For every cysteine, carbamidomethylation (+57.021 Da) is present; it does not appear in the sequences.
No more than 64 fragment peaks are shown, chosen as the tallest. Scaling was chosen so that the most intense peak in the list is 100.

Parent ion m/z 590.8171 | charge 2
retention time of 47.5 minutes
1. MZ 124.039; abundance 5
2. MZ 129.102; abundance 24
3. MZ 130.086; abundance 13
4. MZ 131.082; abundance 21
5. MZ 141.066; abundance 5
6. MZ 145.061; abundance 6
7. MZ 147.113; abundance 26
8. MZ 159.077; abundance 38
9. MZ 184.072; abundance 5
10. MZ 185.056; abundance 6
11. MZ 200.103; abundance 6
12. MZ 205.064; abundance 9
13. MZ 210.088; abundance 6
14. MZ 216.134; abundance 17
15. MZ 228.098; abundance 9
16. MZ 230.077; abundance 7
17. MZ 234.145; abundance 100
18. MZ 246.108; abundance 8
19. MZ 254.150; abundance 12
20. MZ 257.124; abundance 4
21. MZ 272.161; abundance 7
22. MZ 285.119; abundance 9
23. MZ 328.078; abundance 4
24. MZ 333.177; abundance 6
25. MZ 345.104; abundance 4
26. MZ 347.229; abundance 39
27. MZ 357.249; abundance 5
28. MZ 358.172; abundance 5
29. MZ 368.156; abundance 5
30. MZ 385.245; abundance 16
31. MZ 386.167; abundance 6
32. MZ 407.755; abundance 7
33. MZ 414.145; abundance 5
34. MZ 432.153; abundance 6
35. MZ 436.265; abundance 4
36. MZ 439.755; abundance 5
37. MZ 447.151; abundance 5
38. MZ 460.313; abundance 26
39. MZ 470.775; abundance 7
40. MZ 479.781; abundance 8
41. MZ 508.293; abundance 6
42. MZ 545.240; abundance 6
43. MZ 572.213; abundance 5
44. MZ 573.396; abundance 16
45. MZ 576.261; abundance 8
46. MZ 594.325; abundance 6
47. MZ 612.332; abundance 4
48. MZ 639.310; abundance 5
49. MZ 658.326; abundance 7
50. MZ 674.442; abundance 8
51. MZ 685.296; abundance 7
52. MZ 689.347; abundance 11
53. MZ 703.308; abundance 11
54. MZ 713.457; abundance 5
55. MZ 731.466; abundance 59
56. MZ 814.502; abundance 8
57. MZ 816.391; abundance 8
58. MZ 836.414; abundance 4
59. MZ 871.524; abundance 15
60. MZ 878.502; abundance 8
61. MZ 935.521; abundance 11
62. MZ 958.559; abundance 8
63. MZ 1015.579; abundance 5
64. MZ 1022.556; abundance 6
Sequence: TGSGM[Oxidation]GTLLLSK
Conf.: 0.50
Runners-up: TGSGM[Oxidation]GTLLISK (0.50)
Measured neutral mass: 1179.620 Da
Peak identities (top candidate): 129.102 [y1-H2O] | 130.086 [y1-NH3] | 131.082 [a2] | 141.066 [b2-H2O] | 145.061 [internal-GS] | 147.113 [y1] | 159.077 [b2] | 205.064 [internal-GM[Oxidation]] | 216.134 [y2-H2O] | 228.098 [b3-H2O] | 234.145 [y2] | 246.108 [b3] | 254.150 [internal-GTL-H2O] | 272.161 [internal-GTL] | 285.119 [b4-H2O] | 347.229 [y3] | 385.245 [internal-GTLL] | 386.167 [b5-CH4SO] | 407.755 [y8-CH4SO^2] | 432.153 [b5-H2O] | 439.755 [y8^2] | 460.313 [y4] | 573.396 [y5] | 674.442 [y6] | 703.308 [b8-H2O] | 713.457 [y7-H2O] | 731.466 [y7] | 814.502 [y8-CH4SO] | 816.391 [b9-H2O] | 871.524 [y9-CH4SO] | 878.502 [y8] | 935.521 [y9] | 958.559 [y10-CH4SO] | 1015.579 [y11-CH4SO] | 1022.556 [y10]

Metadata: The analysed material came from Homo sapiens. Sample details: clinical group: histologically normal; time: fetal; material: brain; extract: basic reversed-phase peptide fractionation; method: basic reversed-phase fractionation, LTQ Orbitrap Elite; fraction: 16. Fragmented by HCD.